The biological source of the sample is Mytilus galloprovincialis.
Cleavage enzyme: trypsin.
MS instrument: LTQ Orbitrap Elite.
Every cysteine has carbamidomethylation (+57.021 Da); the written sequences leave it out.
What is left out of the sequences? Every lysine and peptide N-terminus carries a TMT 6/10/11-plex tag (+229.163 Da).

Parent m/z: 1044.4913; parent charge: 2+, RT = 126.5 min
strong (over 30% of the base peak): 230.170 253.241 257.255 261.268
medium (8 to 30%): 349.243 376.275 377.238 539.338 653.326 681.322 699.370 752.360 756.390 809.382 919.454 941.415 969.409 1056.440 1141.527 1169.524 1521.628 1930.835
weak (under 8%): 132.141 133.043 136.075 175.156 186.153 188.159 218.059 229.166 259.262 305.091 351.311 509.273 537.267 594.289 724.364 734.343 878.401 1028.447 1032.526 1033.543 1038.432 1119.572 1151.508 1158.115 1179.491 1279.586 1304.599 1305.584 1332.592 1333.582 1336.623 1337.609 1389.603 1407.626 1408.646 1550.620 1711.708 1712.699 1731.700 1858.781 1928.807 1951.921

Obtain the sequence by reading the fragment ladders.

The precursor at m/z 1044.4913 with charge 2+ has a neutral mass of 2086.968 Da.

y series, read from the C-terminus, starting from water plus a proton (19.018):
y1 376.275: +357.257 = K(+229.16)
y2 539.338: +163.063 = Y
y3 699.370: +160.032 = C(+57.02)
y4 756.390: +57.020 = G
y5 919.454: +163.064 = Y
y6 1032.526: +113.072 = L/I
y7 1119.572: +87.046 = S
y8 1279.586: +160.014 = C(+57.02)
y9 1336.623: +57.037 = G
From the last y ion to the whole peptide (MH+): 751.35 = an unresolved gap

Here is the b series, read from the N-terminus and starting from a proton (1.007):
b1 377.238: +376.231 = F with the terminal +229.16
b2 537.267: +160.029 = C(+57.02)
b3 594.289: +57.022 = G
b4 681.322: +87.033 = S
b5 752.360: +71.038 = A
b6 809.382: +57.022 = G
b7 969.409: +160.027 = C(+57.02)
b8 1056.440: +87.031 = S
b9 1169.524: +113.084 = L/I
b10 1332.592: +163.068 = Y
b11 1389.603: +57.011 = G
b13 1712.699: +323.096 = perhaps C(+57.02) + Y (order unknown)
Interval from the last b ion to the full peptide (MH+ less H2O): 357.27 = K(+229.16)

Match = FCGSAGCSLYGCYK, mass (calc.) = 2086.968 Da. Note that the steps do not separate L from I.

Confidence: almost certain, 99%
Assigned peaks: 230.170: cleaved tag, 1056.440: b8, 756.390: y4, 919.454: y5, 1169.524: b9, 681.322: b4, 1141.527: a9, 539.338: y2, 752.360: b5, 376.275: y1, 699.370: y3, 969.409: b7, 377.238: b1, 941.415: a7, 349.243: a1, 653.326: a4, 809.382: b6, 594.289: b3, 1028.447: a8, 509.273: a2, 537.267: b2, 1119.572: y7, 1336.623: y9, 1712.699: b13, 1389.603: b11, 724.364: a5, 1332.592: b10, 1304.599: a10, 1038.432: b8-18, 1032.526: y6, 1279.586: y8, 136.075: immonium Y, 1151.508: b9-18, 305.091: internal-CGS, 734.343: b5-18, 133.043: immonium C(cam)